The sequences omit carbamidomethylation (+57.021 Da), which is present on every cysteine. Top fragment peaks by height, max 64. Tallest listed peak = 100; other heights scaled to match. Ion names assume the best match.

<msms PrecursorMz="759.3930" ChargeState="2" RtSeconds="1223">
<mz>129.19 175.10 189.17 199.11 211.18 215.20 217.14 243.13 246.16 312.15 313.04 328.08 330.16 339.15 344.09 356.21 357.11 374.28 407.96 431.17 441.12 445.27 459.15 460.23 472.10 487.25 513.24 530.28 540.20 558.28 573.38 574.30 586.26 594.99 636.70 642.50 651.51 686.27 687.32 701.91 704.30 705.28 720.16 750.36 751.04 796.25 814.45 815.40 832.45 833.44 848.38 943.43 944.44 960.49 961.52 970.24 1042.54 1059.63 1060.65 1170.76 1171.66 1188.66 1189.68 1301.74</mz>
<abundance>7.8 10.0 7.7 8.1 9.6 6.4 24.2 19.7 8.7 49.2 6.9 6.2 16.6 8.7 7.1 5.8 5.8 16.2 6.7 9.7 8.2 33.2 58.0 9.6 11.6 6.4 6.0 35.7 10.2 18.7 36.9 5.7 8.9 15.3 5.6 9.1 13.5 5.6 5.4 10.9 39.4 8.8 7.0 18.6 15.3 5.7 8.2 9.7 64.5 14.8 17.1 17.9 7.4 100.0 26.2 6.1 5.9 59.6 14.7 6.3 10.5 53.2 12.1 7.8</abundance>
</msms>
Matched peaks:
m/z 175.10: y1+
m/z 189.17: a2+
m/z 199.11: b2-H2O+
m/z 217.14: b2+
m/z 246.16: y2+
m/z 312.15: b3-H2O+
m/z 330.16: b3+
m/z 356.21: y3-H2O+
m/z 374.28: y3+
m/z 431.17: a4+
m/z 441.12: b4-H2O+
m/z 445.27: y4+
m/z 459.15: b4+
m/z 460.23: b4+ iso1
m/z 530.28: y9++ or a5+
m/z 540.20: b5-H2O+
m/z 558.28: b5+
m/z 573.38: y5+
m/z 574.30: y5+ iso1
m/z 594.99: y10++
m/z 642.50: y11-H2O++
m/z 651.51: y11++
m/z 686.27: b6+
m/z 701.91: y12++
m/z 704.30: y6+
m/z 705.28: y6+ iso1
m/z 750.36: precursor-H2O++
m/z 796.25: b7-H2O+
m/z 814.45: b7+
m/z 815.40: y7-NH3+
m/z 832.45: y7+
m/z 833.44: y7+ iso1
m/z 943.43: y8-NH3+
m/z 944.44: y8-NH3+ iso1
m/z 960.49: y8+
m/z 961.52: y8+ iso1
m/z 1042.54: y9-NH3+
m/z 1059.63: y9+
m/z 1060.65: y9+ iso1
m/z 1170.76: y10-H2O+
m/z 1171.66: y10-NH3+
m/z 1188.66: y10+
m/z 1189.68: y10+ iso1
m/z 1301.74: y11+
ID: DTIEVQQMKAQAR, probability 99%
Mods: none; Formula: C62H108N20O22S; Monoisotopic mass: 1516.7668 Da; Error: +3.1 ppm; Matched intensity: 84%; Bond coverage: 12 of 12

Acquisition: Derived from Sus scrofa domesticus. Conditions of this sample: strain: Duroc; material: seminal plasma extracellular vesicles; method: nano-LC C18, Orbitrap Fusion Lumos, positive mode, data-dependent acquisition. The digest was prepared with trypsin. For these spectra the fragmentation method was HCD. Fragment masses are of low resolution, good to about 0.5 m/z.